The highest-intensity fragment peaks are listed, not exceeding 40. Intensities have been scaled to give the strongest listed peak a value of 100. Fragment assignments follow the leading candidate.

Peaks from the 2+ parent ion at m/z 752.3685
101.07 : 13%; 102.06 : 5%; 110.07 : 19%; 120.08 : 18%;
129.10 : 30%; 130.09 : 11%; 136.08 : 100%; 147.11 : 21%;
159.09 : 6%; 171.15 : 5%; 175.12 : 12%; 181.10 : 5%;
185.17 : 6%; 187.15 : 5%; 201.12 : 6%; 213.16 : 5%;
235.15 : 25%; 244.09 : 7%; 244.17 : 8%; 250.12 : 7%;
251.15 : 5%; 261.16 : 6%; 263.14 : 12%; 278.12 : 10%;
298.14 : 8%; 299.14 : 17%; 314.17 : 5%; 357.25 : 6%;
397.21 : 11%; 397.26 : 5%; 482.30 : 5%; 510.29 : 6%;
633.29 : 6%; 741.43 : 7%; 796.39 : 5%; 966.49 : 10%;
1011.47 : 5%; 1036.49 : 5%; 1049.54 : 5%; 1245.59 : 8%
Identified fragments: 136.08 is Imm-Y | 129.10 is y1-H2O | 147.11 is y1 | 110.07 is Imm-H | 120.08 is Imm-F | 299.14 is a2 | 101.07 is Imm-Q | 130.09 is y1-NH3 | 278.12 is internal YN | 244.09 is internal QD | 250.12 is internal YN-CO | 397.26 is y3 | 251.15 is internal LH | 1049.54 is y8
Peptide: YYQDFYNLHIK
Posterior probability: 90%
Runners-up: none close
Modifications: none
Molecular formula: C73H98N16O19
Calculated mass: 1502.7194 Da
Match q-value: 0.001
Source protein: Uncharacterized protein (CAALFM_C106320WA, A0A1D8PDU5)
Taxon: Candida albicans
Order taken from the database: Y1-Q3, D4-L8, H9-I10

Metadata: The sample was obtained from Candida albicans. The sample: material: isolated mitochondria; extract: FASP trypsin digest. Protein cleavage by trypsin. Tandem mass spectra were obtained on LTQ Orbitrap Elite by means of HCD fragmentation.